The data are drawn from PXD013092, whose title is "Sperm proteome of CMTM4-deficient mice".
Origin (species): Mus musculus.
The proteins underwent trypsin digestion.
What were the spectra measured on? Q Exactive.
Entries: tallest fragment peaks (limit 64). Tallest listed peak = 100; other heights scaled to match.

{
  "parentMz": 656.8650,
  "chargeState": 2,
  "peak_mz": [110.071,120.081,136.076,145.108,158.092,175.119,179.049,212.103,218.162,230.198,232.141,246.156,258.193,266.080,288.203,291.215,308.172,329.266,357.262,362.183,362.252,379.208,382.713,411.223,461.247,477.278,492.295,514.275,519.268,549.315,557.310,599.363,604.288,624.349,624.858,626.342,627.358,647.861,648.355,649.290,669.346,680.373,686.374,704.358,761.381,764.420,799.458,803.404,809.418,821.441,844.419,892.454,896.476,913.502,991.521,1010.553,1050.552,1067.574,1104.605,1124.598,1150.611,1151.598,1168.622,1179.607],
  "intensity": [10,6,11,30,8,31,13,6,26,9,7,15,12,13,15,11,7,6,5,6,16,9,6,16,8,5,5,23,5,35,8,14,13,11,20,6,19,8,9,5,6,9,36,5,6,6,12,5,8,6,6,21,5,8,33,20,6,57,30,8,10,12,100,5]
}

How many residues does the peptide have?
Length: 11 residues.

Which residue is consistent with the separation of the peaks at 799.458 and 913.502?
The spacing of 114.044 matches asparagine (N), whose residue mass is 114.043.

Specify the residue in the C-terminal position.
Arginine (R).

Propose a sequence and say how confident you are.
(itraq4)-TGPNLHGLFGR
ID confidence: almost certain
Next best: none

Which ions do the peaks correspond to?
imm H 110.071, imm F 120.081, intact tag 145.108, y1-NH3+ 158.092, y1+ 175.119, int PN 212.103, a1+ 218.162, y2+ 232.141, b1+ 246.156, int LHG 308.172, y3-NH3+ 362.183, y3+ 379.208, b6++ 382.713, b7++ 411.223, y4+ 492.295, b4+ 514.275, int PNLHG 519.268, y5+ 549.315, a5+ 599.363, b5+ 627.358, parent-H2O++ 647.861, parent-NH3++ 648.355, y6-NH3+ 669.346, y6+ 686.374, b6+ 764.420, y7+ 799.458, b7+ 821.441, y8-NH3+ 896.476, y8+ 913.502, y9+ 1010.553, y10-NH3+ 1050.552, y10+ 1067.574

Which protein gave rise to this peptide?
Cytochrome c, somatic (Cycs, P62897), residues 29 to 39; number of other genes with the same peptide: 2.